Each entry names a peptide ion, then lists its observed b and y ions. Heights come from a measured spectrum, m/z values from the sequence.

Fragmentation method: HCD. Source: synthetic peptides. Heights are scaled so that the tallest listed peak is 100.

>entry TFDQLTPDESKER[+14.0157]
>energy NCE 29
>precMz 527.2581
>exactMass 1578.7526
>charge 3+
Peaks
189.135 : 4 y1;
249.123 : 32 b2;
267.156 : 5 y4^2;
318.177 : 3 y2;
331.677 : 4 y5^2;
364.150 : 12 b3;
389.190 : 4 y6^2;
437.717 : 80 y7^2;
446.272 : 2 y3;
488.241 : 63 y8^2;
492.209 : 6 b4;
533.304 : 9 y4;
544.783 : 29 y9^2;
605.293 : 5 b5;
608.812 : 20 y10^2;
662.347 : 11 y5;
666.326 : 100 y11^2;
739.860 : 10 y12^2;
777.374 : 8 y6;
874.427 : 100 y7;
975.474 : 28 y8;
1088.558 : 11 y9

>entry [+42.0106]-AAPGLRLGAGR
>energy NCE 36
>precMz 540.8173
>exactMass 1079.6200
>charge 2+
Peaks
175.119 : 77 y1;
185.092 : 31 b2;
232.140 : 8 y2;
282.145 : 7 b3;
303.178 : 6 y3;
315.196 : 6 y6^2;
339.166 : 12 b4;
360.199 : 28 y4;
371.738 : 4 y7^2;
400.248 : 2 y8^2;
448.775 : 100 y9^2;
452.250 : 1 b5;
473.283 : 39 y5;
484.293 : 25 y10^2;
608.352 : 7 b6;
629.384 : 1 y6;
721.436 : 1 b7;
778.457 : 1 b8;
799.490 : 1 y8;
849.494 : 3 b9;
896.542 : 4 y9;
906.516 : 13 b10

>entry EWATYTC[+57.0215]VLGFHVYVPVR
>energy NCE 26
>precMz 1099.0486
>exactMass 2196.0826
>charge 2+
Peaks
175.119 : 15 y1;
316.129 : 7 b2;
371.240 : 100 y3;
387.166 : 3 b3;
470.309 : 21 y4;
488.214 : 10 b4;
633.372 : 37 y5;
651.277 : 4 b5;
723.390 : 4 y12^2;
732.440 : 21 y6;
752.325 : 4 b6;
773.914 : 13 y13^2;
855.445 : 18 y14^2;
869.499 : 38 y7;
905.969 : 33 y15^2;
941.488 : 43 y16^2;
1011.424 : 9 b8;
1016.568 : 17 y8;
1034.527 : 10 y17^2;
1073.589 : 73 y9;
1124.508 : 11 b9;
1181.530 : 3 b10;
1186.673 : 40 y10;
1285.742 : 15 y11;
1445.772 : 12 y12;
1465.657 : 11 b12;
1546.820 : 21 y13;
1564.725 : 10 b13;
1709.883 : 3 y14;
1826.857 : 11 b15

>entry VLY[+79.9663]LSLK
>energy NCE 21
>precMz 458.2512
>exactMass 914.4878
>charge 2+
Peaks
147.113 : 4 y1;
213.160 : 30 b2;
260.197 : 2 y2;
347.229 : 3 y3;
408.717 : 12 y6^2;
456.189 : 8 b3;
460.313 : 8 y4;
569.273 : 2 b4;
656.305 : 2 b5;
703.343 : 100 y5;
816.427 : 42 y6

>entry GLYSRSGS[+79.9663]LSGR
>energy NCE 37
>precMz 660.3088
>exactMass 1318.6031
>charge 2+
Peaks
171.113 : 24 b2;
175.119 : 100 y1;
232.140 : 23 y2;
319.172 : 23 y3;
334.176 : 17 b3;
421.208 : 6 b4;
432.257 : 30 y4;
577.309 : 34 b5;
664.341 : 7 b6;
721.363 : 7 b7

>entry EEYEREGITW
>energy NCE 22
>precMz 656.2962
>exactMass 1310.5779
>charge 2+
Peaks
205.097 : 63 y1;
259.092 : 16 b2;
306.145 : 100 y2;
419.229 : 1 y3;
422.156 : 1 b3;
476.250 : 1 y4;
503.727 : 3 b8^2;
527.254 : 7 y8^2;
554.251 : 13 b9^2;
605.293 : 3 y5;
707.299 : 4 b5;
761.394 : 12 y6;
836.342 : 4 b6;
890.437 : 10 y7;
893.364 : 3 b7;
1006.448 : 60 b8;
1053.500 : 30 y8;
1107.495 : 45 b9